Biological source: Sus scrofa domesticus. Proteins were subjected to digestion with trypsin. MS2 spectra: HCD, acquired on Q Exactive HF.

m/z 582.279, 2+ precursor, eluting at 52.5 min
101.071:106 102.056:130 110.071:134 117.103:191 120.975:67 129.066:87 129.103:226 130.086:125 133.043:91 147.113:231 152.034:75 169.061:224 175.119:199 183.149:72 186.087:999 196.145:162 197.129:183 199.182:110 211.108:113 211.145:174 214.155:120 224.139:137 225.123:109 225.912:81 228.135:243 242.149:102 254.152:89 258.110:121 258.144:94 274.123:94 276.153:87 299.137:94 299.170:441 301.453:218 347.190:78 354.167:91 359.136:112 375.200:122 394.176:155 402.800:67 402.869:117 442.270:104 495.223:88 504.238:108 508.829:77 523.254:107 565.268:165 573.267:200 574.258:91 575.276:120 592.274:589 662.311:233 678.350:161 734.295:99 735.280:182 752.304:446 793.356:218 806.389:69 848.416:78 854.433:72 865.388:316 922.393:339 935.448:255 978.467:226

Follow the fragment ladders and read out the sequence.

The 2+ precursor ion, m/z 582.279, has neutral mass 1162.543 Da.

y ladder from the C-terminus, baseline water + proton = 19.018:
y1 147.113: +128.095 = K
y3 394.176: +247.063 = possibly C(+57.02) + S (order not shown)
y4 495.223: +101.047 = T
y5 592.274: +97.051 = P
y6 752.304: +160.030 = C(+57.02)
y7 865.388: +113.084 = L/I
y8 978.467: +113.079 = L/I
From the last y ion to the intact peptide (MH+): 185.08 = possibly A + N, or G + Q (order not shown)

Starting from a proton (1.007), the b series reads from the N-terminus:
b2 186.087: +185.080 = possibly A + N, or G + Q (order not shown)
b3 299.170: +113.083 = L/I

Reading, N- to C-terminus: <185.080>LLC(cam)PT<247.063>K (unresolved stretches are given as masses). Read L as L or I.

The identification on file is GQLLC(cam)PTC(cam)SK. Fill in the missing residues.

- GQ: calculated 185.080, observed 185.080
- C(cam)S: calculated 247.063, observed 247.063
The whole peptide comes to 1162.547 Da, against 1162.543 measured.

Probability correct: 99%
Explained peaks: 186.087 b2; 592.274 y5; 752.304 y6; 299.170 b3; 865.388 y7; 147.113 y1; 978.467 y8; 129.103 y1-H2O; 169.061 b2-NH3; 573.267 precursor-H2O++; 735.280 y6-NH3; 394.176 y3; 130.086 y1-NH3; 359.136 internal-C(cam)PT; 101.071 imm(Q); 734.295 y6-H2O; 274.123 internal-LC(cam); 574.258 y5-H2O; 133.043 imm(C(cam)); 495.223 y4
Probably mixed in: QLEMSAEAER, charge 2, m/z 582.27; its peaks: 175.119 y1; 242.149 b2; 375.200 y3; 504.238 y4; 575.276 y5; 662.311 y6; 922.393 y8